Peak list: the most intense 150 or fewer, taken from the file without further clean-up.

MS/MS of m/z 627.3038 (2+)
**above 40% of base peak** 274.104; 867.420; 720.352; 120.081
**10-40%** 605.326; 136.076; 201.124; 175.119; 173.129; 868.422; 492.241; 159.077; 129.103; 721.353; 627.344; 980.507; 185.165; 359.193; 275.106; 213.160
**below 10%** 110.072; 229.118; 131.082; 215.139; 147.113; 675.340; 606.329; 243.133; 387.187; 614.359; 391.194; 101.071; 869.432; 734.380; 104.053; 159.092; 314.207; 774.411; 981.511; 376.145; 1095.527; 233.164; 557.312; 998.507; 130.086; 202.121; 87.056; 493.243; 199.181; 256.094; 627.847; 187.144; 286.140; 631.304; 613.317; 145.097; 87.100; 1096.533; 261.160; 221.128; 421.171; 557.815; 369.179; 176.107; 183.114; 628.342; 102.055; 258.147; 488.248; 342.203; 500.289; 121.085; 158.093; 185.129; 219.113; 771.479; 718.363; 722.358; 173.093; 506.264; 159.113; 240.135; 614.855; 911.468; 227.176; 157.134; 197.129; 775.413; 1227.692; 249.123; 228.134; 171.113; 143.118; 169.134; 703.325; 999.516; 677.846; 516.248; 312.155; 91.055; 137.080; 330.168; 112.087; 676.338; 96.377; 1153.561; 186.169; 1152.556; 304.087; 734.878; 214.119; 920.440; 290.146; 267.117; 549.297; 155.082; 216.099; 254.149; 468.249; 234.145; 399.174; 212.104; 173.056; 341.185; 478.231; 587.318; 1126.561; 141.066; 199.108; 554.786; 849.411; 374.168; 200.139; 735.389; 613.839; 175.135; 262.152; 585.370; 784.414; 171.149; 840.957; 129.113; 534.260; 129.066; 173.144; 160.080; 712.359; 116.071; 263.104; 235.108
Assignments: 112.087 is immonium R-NH3; 120.081 is immonium F; 121.085 is immonium F isotope; 129.113 is immonium R; 131.082 is a2; 141.066 is b2-H2O; 158.093 is y1-NH3; 159.077 is b2; 160.080 is b2 isotope; 173.056 is int GD; 175.119 is y1; 187.144 is int LT-CO; 197.129 is int LT-H2O; 201.124 is int DL-CO; 215.139 is int LT; 229.118 is int DL; 233.164 is int LF-CO; 235.108 is int FD-CO; 256.094 is b3-H2O; 261.160 is int LF; 263.104 is int FD; 274.104 is b3; 275.106 is b3 isotope; 286.140 is int GDL; 290.146 is y2; 312.155 is int DLT-H2O; 330.168 is int DLT; 359.193 is a4; 369.179 is b4-H2O; 374.168 is y3-NH3; 387.187 is b4; 391.194 is y3; 492.241 is y4; 493.243 is y4 isotope; 506.264 is a5; 516.248 is b5-H2O; 534.260 is b5; 587.318 is y5-H2O; 605.326 is y5; 606.329 is y5 isotope; 703.325 is y6-NH3; 720.352 is y6; 721.353 is y6 isotope; 722.358 is y6 2nd isotope; 849.411 is y7-H2O; 867.420 is y7; 868.422 is y7 isotope; 869.432 is y7 2nd isotope; 980.507 is y8; 981.511 is y8 isotope; 1095.527 is y9; 1096.533 is y9 isotope; 1152.556 is y10; 1153.561 is y10 isotope
Sequence: TGDLFDLTTDR
Conf.: 99%
Mods: none
Intensity explained: 60%
Cleavages seen: 10 of 10
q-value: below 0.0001
Measured neutral mass: 1252.593 Da

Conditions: Sample organism: Maribacter sp. MAR_2009_72. Sample conditions: strain: MAR_2009_72 (DSM 29384); material: cells; medium: HaHa_100V with 0.3 g/L casamino acids; treatment: galactose; dose: 2 g/L; time: harvest at OD600 0.25. Protein digestion was performed with trypsin. Instrument: Q Exactive HF (fragmentation by HCD).